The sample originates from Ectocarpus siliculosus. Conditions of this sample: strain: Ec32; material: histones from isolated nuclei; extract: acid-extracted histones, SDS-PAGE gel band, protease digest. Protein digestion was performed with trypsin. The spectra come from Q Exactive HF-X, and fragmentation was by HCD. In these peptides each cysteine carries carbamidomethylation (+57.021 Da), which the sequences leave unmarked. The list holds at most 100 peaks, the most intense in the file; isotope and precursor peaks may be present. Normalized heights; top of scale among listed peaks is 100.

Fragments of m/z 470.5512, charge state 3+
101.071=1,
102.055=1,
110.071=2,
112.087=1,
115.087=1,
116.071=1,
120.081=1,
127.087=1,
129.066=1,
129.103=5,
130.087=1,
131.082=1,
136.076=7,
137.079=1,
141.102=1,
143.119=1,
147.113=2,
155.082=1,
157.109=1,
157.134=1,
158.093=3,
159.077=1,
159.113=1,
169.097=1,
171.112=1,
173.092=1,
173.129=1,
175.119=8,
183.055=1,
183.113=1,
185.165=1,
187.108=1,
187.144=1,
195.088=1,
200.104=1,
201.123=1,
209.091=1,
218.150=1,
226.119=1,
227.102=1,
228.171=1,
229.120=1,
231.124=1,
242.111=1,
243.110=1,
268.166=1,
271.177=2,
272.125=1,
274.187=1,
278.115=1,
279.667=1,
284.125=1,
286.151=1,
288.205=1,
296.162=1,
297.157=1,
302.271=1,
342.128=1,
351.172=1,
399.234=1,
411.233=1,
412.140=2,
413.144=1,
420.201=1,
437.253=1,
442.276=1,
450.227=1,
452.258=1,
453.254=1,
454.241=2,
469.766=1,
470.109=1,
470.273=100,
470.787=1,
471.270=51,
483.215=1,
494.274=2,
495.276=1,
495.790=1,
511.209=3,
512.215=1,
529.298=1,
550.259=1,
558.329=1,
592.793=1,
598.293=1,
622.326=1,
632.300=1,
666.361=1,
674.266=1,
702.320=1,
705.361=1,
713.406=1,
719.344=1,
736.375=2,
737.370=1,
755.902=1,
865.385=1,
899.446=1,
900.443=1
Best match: HGGCVYNQGYVR
Estimated confidence: 99%
Other possibilities: none
Formula: C60H88N20O18S; Precursor mass error: +0.8 ppm; Share of listed intensity explained: 16%; Bonds covered: 9 of 11; Protein's organism: Ectocarpus siliculosus; Precursor neutral mass: 1408.632 Da; Residues whose order the peaks leave open: H1-G2, G3-C4
Interpreted peaks: 175.12 y1, 274.19 y2, 437.25 y3, 494.27 y4, 622.33 y5, 736.38 y6, 899.45 y7, 450.23 y7++, 195.09 b2, 412.14 b4, 511.21 b5, 674.27 b6, 157.11 y1-H2O, 158.09 y1-NH3, 719.34 y6-NH3, 483.22 a5, 101.07 Imm-Q, 110.07 Imm-H, 112.09 Imm-R-NH3, 136.08 Imm-Y, 137.08 Imm-Y M+1, 413.14 b4 M+1, 495.28 y4 M+1, 512.22 b5 M+1, 900.44 y7 M+1